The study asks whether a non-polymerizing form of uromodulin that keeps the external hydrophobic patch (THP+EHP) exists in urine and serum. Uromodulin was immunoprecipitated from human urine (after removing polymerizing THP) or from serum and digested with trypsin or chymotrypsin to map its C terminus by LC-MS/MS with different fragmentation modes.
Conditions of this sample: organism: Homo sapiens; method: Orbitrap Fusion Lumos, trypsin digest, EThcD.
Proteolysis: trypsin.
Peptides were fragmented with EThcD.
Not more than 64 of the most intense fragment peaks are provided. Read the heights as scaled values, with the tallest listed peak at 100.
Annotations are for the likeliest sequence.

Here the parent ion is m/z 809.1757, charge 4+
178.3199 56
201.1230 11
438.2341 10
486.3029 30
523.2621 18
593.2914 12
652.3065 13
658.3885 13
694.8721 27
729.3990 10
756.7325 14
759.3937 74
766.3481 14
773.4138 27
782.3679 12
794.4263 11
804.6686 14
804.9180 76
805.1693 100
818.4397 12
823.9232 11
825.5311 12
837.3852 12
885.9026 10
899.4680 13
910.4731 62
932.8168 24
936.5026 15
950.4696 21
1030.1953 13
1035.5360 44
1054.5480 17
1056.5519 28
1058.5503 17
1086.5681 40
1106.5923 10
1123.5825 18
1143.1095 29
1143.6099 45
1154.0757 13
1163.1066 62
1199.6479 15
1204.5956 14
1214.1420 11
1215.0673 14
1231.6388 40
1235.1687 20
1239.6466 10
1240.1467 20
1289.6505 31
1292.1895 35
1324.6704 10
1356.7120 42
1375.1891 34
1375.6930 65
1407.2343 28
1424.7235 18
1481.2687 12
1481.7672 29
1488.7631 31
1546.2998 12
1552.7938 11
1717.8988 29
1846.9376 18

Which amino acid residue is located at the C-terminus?
Lysine, K.

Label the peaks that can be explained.
internal VT 201.1230
y3 438.2341
c4 486.3029
z4 523.2621
z5 652.3065
c6 658.3885
c12²⁺ 694.8721
b19³⁺ 756.7325
c13²⁺ 759.3937
z6 766.3481
c7 773.4138
y6 782.3679
b20³⁺ 794.4263
parent-H2O⁴⁺ 804.6686
parent-NH3⁴⁺ 804.9180
parent-NH3⁴⁺ iso1 805.1693
z7 837.3852
c8 910.4731
b24³⁺ 932.8168
c16²⁺ 936.5026
z8 950.4696
c26³⁺ 1035.5360
z17²⁺ 1056.5519
c18²⁺ 1086.5681
c10 1123.5825
c19²⁺ 1143.1095
c19²⁺ iso1 1143.6099
z19²⁺ 1163.1066
c20²⁺ 1199.6479
z20²⁺ 1231.6388
c21²⁺ 1235.1687
y20²⁺ 1239.6466
y20²⁺ iso1 1240.1467
c22²⁺ 1292.1895
z22²⁺ 1324.6704
c23²⁺ 1356.7120
z23²⁺ 1375.1891
z23²⁺ iso1 1375.6930
c24²⁺ 1407.2343
z24²⁺ 1424.7235
z25²⁺ 1481.2687
z25²⁺ iso1 1481.7672
c25²⁺ 1488.7631
c26²⁺ 1552.7938
z14 1717.8988
z15 1846.9376

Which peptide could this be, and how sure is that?
QQIVTADHNVHKEQILNWLLANETYQK [high]

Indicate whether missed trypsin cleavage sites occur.
1, namely after K12.

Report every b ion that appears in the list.
b19, b20 and b24.

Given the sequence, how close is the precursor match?
The m/z calculates to 809.1730, so the error is +3.3 ppm.